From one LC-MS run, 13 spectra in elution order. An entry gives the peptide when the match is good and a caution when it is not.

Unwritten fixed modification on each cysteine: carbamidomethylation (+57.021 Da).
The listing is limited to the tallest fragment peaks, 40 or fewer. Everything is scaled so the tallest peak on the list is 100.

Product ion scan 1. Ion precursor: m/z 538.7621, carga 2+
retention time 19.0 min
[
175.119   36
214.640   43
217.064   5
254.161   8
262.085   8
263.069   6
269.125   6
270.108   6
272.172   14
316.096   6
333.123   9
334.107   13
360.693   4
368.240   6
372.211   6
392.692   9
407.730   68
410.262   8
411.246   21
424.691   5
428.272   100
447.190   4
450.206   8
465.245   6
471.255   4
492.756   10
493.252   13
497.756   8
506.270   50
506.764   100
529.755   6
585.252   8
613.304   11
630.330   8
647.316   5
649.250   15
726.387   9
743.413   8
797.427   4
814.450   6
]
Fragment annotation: 175.119 is y1; 428.272 is y3; 630.330 is y5; 743.413 is y6; 372.211 is y6^2; 814.450 is y7; 407.730 is y7^2; 465.245 is y8^2; 263.069 is b2; 334.107 is b3; 447.190 is b4; 649.250 is b6; 410.262 is y3-H2O; 411.246 is y3-NH3; 613.304 is y5-NH3; 726.387 is y6-NH3; 797.427 is y7-NH3; 270.108 is b3-CH4SO; 316.096 is b3-H2O; 585.252 is b6-CH4SO; 506.764 is precursor-CH4SO^2; 529.755 is precursor-H2O^2; 254.161 is int PR
Possible identities:
1. M[+15.9949]N[+0.9840]ALSDPRR - 99%
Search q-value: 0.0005; Organism: Flavobacterium johnsoniae; Residues whose order the peaks leave open: S5-D6, P7-R8

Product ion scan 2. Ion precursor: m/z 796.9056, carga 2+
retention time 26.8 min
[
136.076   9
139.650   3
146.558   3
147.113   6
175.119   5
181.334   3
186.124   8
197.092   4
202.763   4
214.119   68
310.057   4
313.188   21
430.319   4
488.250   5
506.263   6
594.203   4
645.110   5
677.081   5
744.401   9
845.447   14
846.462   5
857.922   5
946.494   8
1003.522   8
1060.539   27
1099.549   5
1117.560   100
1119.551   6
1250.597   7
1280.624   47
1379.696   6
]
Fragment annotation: 175.119 is y1; 744.401 is y7; 845.447 is y8; 946.494 is y9; 1003.522 is y10; 1060.539 is y11; 1117.560 is y12; 1280.624 is y13; 1379.696 is y14; 214.119 is b2; 313.188 is b3; 1099.549 is y12-H2O; 197.092 is b2-NH3; 186.124 is a2; 136.076 is imm(Y)
Possible identities:
1. VNVYGGGTTGQAE[+14.0157]AVR - 80%

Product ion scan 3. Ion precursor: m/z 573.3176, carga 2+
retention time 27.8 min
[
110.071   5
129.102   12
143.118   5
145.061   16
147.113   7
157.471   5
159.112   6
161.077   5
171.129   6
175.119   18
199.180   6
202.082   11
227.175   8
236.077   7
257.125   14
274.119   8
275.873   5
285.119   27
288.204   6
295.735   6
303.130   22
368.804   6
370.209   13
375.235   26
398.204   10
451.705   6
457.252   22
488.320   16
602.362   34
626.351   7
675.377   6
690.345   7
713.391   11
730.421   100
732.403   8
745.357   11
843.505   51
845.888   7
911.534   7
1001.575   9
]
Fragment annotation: 175.119 is y1; 288.204 is y2; 375.235 is y3; 488.320 is y4; 602.362 is y5; 730.421 is y6; 843.505 is y7; 1001.575 is y9; 145.061 is b2; 202.082 is b3; 303.130 is b4; 713.391 is y6-NH3; 285.119 is b4-H2O; 398.204 is b5-H2O
Possible identities:
1. SGGTIQNISLR - 99%
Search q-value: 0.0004; Organism: Flavobacterium johnsoniae; Peptide ends: one end was not made by the enzyme; Residues whose order the peaks leave open: S1-G2

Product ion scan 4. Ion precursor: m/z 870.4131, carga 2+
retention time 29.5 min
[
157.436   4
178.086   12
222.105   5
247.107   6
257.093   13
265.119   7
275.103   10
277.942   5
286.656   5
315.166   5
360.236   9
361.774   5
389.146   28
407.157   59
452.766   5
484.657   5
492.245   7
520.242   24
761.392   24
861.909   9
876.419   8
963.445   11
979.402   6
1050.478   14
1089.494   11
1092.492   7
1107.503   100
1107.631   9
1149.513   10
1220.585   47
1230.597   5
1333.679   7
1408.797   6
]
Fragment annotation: 360.236 is y3; 761.392 is y8; 876.419 is y9; 963.445 is y10; 1050.478 is y11; 1220.585 is y13; 1333.679 is y14; 407.157 is b3; 520.242 is b4; 1107.503 is b11; 275.103 is b2-H2O; 389.146 is b3-H2O; 1089.494 is b11-H2O; 178.086 is a1; 265.119 is a2; 492.245 is a4; 861.909 is precursor-NH3^2; 315.166 is int SNL
Possible identities:
1. [+42.0106]-YSNLIGSSDGATGDRGK - 90%
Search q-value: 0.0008; Organism: Flavobacterium johnsoniae; Residues whose order the peaks leave open: Y1-N3, I5-G6, G10-A11, T12-D14, R15-K17

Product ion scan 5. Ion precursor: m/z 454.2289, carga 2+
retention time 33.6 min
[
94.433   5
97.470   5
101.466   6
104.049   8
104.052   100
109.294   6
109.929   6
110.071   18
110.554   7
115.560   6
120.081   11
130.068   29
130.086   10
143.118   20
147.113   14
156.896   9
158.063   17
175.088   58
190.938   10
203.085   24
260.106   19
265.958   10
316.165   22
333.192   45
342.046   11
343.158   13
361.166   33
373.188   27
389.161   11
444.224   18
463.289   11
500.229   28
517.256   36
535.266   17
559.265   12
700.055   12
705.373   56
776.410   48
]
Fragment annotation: 147.113 is y1; 333.192 is y2; 535.266 is y3; 705.373 is y5; 776.410 is y6; 203.085 is b2; 260.106 is b3; 373.188 is b4; 130.086 is y1-NH3; 316.165 is y2-NH3; 517.256 is y3-H2O; 175.088 is a2; 361.166 is int W[+15.9949]W-CO; 389.161 is int W[+15.9949]W; 444.224 is int AGIW[+15.9949]; 559.265 is int GIW[+15.9949]W; 104.052 is imm(M)
Possible identities:
1. MAGIW[+15.9949]WK - 75%

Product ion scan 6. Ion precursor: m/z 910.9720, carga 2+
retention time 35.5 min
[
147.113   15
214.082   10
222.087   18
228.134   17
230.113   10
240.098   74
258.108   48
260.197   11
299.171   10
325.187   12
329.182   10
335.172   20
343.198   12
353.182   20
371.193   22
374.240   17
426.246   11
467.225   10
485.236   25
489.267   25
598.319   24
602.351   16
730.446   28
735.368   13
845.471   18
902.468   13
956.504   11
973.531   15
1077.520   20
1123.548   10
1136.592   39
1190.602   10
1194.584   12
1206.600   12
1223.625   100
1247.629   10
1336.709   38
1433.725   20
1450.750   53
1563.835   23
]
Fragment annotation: 147.113 is y1; 260.197 is y2; 374.240 is y3; 489.267 is y4; 602.351 is y5; 730.446 is y6; 845.471 is y7; 973.531 is y8; 1136.592 is y9; 1223.625 is y10; 1336.709 is y11; 1450.750 is y12; 1563.835 is y13; 258.108 is b2; 371.193 is b3; 485.236 is b4; 598.319 is b5; 956.504 is y8-NH3; 1206.600 is y10-NH3; 1433.725 is y12-NH3; 240.098 is b2-H2O; 353.182 is b3-H2O; 467.225 is b4-H2O; 230.113 is a2; 343.198 is a3; 902.468 is precursor-NH3^2; 228.134 is int LN; 329.182 is int TLN
Possible identities:
1. [+42.0106]-NTLNLSYQDKIDNIK - 90%
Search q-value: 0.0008; Organism: Flavobacterium johnsoniae; Residues whose order the peaks leave open: N1-T2

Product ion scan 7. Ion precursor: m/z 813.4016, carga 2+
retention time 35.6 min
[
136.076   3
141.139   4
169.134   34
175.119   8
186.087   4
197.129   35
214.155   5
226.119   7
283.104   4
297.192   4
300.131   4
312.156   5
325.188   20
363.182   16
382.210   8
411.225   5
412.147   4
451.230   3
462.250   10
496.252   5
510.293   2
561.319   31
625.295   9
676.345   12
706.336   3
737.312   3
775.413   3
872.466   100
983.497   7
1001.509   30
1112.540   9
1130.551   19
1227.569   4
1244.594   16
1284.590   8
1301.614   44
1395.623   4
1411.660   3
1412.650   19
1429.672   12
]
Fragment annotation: 175.119 is y1; 363.182 is y3; 462.250 is y4; 561.319 is y5; 676.345 is y6; 775.413 is y7; 872.466 is y8; 1001.509 is y9; 1130.551 is y10; 1244.594 is y11; 1301.614 is y12; 1429.672 is y13; 197.129 is b2; 325.188 is b3; 382.210 is b4; 496.252 is b5; 625.295 is b6; 983.497 is y9-H2O; 1112.540 is y10-H2O; 1227.569 is y11-NH3; 1284.590 is y12-NH3; 1411.660 is y13-H2O; 1412.650 is y13-NH3; 706.336 is y13-H2O^2; 737.312 is b7-NH3; 169.134 is a2; 297.192 is a3; 186.087 is int QG; 300.131 is int QGN; 312.156 is int PVD; 411.225 is int PVDV; 510.293 is int PVDVV
Possible identities:
1. [+26.0157]-VAQGNEEPVDVVGMR - 85%
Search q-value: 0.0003; Organism: Flavobacterium johnsoniae; Residues whose order the peaks leave open: V1-A2, G13-M14

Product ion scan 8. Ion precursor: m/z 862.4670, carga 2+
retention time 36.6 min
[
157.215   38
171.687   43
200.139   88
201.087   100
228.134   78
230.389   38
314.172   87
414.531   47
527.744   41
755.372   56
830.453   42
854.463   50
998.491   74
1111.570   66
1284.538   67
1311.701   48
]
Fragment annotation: 755.372 is y6; 998.491 is y9; 1111.570 is y10; 1311.701 is y12; 201.087 is b2; 314.172 is b3; 200.139 is int NI-CO; 228.134 is int NI
Possible identities:
1. AELVSLITAAHN[+0.9840]ENIK - 70%

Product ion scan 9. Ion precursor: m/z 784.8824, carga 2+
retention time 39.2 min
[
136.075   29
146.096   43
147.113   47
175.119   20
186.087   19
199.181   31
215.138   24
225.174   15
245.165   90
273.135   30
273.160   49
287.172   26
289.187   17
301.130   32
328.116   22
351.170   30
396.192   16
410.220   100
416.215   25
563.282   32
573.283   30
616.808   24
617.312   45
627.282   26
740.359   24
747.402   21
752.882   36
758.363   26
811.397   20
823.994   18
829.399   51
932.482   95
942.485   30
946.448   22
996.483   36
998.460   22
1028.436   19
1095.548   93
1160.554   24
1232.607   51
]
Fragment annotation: 147.113 is y1; 351.170 is y3; 627.282 is y5; 740.359 is y6; 811.397 is y7; 996.483 is y9; 273.160 is b2; 410.220 is b3; 573.283 is b4; 758.363 is b6; 829.399 is b7; 942.485 is b8; 287.172 is y3-CH4SO; 416.215 is y4-CH4SO; 563.282 is y5-CH4SO; 747.402 is y7-CH4SO; 932.482 is y9-CH4SO; 1095.548 is y10-CH4SO; 1232.607 is y11-CH4SO; 245.165 is a2; 752.882 is precursor-CH4SO^2; 186.087 is int GQ; 273.135 is int HY-CO; 301.130 is int HY; 136.075 is imm(Y)
Possible identities:
1. [+26.0157]-VFHYGQAIFEGM[+15.9949]K - 85%
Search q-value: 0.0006; Organism: Flavobacterium johnsoniae; Residues whose order the peaks leave open: V1-F2, G5-Q6, F9-E10, G11-M12

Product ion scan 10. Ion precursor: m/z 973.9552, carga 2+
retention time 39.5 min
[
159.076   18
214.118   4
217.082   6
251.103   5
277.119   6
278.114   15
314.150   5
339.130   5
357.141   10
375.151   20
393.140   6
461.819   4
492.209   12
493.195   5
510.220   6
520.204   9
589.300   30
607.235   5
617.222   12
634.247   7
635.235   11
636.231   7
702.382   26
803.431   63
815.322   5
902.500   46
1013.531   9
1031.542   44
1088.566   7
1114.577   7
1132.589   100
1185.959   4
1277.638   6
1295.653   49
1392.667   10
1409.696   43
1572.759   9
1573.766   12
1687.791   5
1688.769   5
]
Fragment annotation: 589.300 is y5; 702.382 is y6; 803.431 is y7; 902.500 is y8; 1031.542 is y9; 1132.589 is y10; 1295.653 is y11; 1409.696 is y12; 1572.759 is y13; 1687.791 is y14; 159.076 is b2; 375.151 is b4; 815.322 is b7; 1013.531 is y9-H2O; 1114.577 is y10-H2O; 1277.638 is y11-H2O; 1392.667 is y12-NH3; 357.141 is b4-H2O; 520.204 is b5-H2O; 634.247 is b6-H2O; 635.235 is b6-NH3; 217.082 is int TD; 278.114 is int YN; 393.140 is int DYN; 1573.766 is y13 M+1
Possible identities:
1. TGTDYNYTEVTID[-18.0106]FPTK - 60%
2. TGTDYNYTEVTIDFPT[-18.0106]K - 25%
Organism: Flavobacterium johnsoniae

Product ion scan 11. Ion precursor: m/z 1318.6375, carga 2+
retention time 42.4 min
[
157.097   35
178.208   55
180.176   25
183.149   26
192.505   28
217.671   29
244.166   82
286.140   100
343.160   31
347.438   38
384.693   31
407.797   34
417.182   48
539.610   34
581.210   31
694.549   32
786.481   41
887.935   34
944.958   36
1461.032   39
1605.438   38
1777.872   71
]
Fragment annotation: 244.166 is y2; 1777.872 is y14; 157.097 is b2; 286.140 is b3; 417.182 is b4; 944.958 is y15-NH3^2; 343.160 is int DVQ
Possible identities:
1. GVEMVDVQPIYFDYDKYDITPK via the M+1 peak - 60%

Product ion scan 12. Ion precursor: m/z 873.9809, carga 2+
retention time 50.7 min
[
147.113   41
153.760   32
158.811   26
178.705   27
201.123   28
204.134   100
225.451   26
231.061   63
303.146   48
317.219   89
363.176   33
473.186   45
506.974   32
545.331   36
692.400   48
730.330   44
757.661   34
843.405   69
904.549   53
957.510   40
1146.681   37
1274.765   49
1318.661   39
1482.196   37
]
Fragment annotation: 147.113 is y1; 204.134 is y2; 317.219 is y3; 545.331 is y5; 692.400 is y6; 904.549 is y8; 1146.681 is y10; 1274.765 is y11; 231.061 is b2; 473.186 is b4; 730.330 is b6; 843.405 is b7
Possible identities:
1. N[+0.9840]DLEKEIIVFDILGK - 98%
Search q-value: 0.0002; Organism: Flavobacterium johnsoniae; Residues whose order the peaks leave open: N1-D2, L3-E4, I8-V9, D11-I12

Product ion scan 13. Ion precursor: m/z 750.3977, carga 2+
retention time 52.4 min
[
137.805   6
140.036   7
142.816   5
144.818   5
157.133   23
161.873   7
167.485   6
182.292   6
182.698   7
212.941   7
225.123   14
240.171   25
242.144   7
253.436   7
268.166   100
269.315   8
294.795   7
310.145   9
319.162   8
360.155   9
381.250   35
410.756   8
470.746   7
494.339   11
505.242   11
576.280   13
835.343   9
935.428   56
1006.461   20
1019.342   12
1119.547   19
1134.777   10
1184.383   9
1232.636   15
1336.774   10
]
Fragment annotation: 319.162 is y3; 505.242 is y4; 576.280 is y5; 935.428 is y8; 1006.461 is y9; 1119.547 is y10; 1232.636 is y11; 268.166 is b2; 381.250 is b3; 494.339 is b4; 240.171 is a2; 360.155 is int PFD
Possible identities:
1. [+26.0157]-LQLLAPFDAWDGK - 85%
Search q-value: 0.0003; Organism: Flavobacterium johnsoniae; Residues whose order the peaks leave open: L1-Q2, P6-D8, D11-K13

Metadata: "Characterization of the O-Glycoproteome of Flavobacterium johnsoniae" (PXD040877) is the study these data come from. The specimen is from Flavobacterium johnsoniae UW101. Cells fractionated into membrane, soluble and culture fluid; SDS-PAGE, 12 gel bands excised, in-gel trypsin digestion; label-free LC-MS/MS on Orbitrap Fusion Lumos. Experimental condition: strain: UW101; extract: SDS-PAGE gel bands, trypsin digest. Cleaved with trypsin. Run on Orbitrap Fusion Lumos.